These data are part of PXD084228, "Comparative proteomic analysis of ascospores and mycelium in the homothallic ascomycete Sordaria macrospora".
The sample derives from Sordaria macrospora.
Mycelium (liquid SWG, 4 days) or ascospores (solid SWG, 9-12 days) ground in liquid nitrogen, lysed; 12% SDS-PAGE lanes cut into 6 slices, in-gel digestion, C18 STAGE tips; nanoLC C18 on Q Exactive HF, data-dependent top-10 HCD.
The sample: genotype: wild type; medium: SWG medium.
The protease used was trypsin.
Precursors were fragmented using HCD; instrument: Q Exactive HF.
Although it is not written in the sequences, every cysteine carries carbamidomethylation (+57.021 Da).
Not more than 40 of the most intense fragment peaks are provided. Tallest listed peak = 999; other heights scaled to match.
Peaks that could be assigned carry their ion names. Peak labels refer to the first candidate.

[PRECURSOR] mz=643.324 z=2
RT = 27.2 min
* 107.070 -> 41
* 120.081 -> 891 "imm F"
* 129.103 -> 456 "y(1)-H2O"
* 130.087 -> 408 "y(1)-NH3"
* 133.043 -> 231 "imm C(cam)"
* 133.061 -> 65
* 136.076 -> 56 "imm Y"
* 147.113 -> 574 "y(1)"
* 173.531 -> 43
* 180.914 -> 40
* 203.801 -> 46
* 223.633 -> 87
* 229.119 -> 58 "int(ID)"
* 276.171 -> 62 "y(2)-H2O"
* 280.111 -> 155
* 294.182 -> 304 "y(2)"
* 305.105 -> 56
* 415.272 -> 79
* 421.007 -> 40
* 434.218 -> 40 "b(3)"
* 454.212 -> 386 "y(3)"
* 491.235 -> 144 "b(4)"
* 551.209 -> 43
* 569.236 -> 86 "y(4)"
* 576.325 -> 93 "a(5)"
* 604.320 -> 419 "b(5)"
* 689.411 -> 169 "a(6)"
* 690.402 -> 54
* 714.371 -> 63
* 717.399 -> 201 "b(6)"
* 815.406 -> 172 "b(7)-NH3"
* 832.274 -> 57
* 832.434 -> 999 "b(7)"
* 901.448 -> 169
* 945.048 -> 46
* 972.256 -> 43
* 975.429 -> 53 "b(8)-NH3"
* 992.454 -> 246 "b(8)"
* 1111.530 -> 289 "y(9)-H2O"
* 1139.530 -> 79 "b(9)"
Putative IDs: {"RYNGIIDCFK": 0.99}
Mods: only the fixed ones; Molecular formula: C57H88N16O16S; Share of listed intensity explained: 85%; Bond coverage: 7 of 9; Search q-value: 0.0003; Protein: ADP/ATP translocase (SMACR_08176, A0A8S8ZKH8); Protein positions: 56-65; Organism: Sordaria macrospora; Measured neutral mass: 1284.633 Da; Order not fixed by the main ion series: R1-N3